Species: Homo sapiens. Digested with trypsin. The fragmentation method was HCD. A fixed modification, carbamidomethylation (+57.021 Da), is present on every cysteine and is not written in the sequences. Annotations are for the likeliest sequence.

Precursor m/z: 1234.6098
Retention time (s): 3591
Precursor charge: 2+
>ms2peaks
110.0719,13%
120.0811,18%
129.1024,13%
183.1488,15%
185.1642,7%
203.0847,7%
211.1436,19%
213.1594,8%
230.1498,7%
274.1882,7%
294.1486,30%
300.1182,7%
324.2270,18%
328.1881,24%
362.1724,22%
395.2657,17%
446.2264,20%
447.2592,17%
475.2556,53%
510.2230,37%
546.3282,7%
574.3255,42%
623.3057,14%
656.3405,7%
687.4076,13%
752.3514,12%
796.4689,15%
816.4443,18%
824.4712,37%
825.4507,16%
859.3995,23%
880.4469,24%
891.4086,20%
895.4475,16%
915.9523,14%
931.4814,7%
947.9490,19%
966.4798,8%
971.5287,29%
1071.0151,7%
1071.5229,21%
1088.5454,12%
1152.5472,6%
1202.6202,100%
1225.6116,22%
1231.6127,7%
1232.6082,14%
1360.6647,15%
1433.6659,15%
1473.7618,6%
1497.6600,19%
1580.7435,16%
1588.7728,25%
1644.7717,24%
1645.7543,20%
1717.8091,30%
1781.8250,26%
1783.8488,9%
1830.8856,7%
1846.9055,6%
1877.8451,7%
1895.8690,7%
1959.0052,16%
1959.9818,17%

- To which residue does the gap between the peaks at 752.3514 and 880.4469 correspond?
  The gap is 128.0955, which matches lysine (K), residue mass 128.0950.

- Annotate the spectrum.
  294.15 → y2
510.22 → y4
623.31 → y5
752.35 → y6
880.45 → y7
1497.66 → y12
1644.77 → y13
1781.83 → y14
891.41 → y14^2
947.95 → y15^2
1071.02 → y17^2
213.16 → b2
328.19 → b3
475.26 → b4
574.33 → b5
687.41 → b6
824.47 → b7
971.53 → b8
1231.61 → b10
1360.66 → b11
1473.76 → b12
1588.77 → b13
1959.01 → b16
129.10 → y1-H2O
230.15 → y2-CH4SO
446.23 → y4-CH4SO
816.44 → y7-CH4SO
1580.74 → y13-CH4SO
1717.81 → y14-CH4SO
1830.89 → y15-CH4SO
1877.85 → y15-NH3
915.95 → y15-CH4SO^2
1152.55 → b19-H2O^2
185.16 → a2
447.26 → a4
546.33 → a5
796.47 → a7
1225.61 → prec-H2O^2
362.17 → VDF internal
110.07 → immonium H
120.08 → immonium F

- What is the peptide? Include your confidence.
  #1 LVDFVIHFMEEIDKEISEM[Oxidation]K: 99%

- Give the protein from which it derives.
  Actin-related protein 2/3 complex subunit 4 (ARPC4, P59998), residues 131 to 150.

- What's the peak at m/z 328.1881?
  m/z 328.1881: b3, the first 3 residues (LVD), charge 1+.